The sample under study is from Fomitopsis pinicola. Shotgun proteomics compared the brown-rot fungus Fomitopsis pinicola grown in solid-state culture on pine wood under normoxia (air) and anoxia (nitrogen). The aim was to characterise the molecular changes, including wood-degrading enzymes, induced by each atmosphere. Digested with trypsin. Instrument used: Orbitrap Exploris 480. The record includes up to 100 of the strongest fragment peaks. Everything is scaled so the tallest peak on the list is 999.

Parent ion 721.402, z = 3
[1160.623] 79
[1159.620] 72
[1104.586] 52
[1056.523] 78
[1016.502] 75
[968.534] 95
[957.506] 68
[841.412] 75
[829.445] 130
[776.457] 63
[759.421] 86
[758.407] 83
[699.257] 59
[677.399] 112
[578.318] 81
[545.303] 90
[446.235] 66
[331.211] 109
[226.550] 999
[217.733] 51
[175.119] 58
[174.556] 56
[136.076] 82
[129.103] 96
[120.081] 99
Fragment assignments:
y1	175.119
y3	331.211
y4	446.235
y5	545.303
y7	758.407
y8	829.445
y9	957.506
y11	1159.620
y11 13C	1160.623
Interpretation: AGVPPGVINVVTTQANVVDVGR [90%]
Mods: none
Theoretical neutral mass: 2161.1855 Da
Explained intensity: 26%
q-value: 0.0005
Observed mass: 2161.184 Da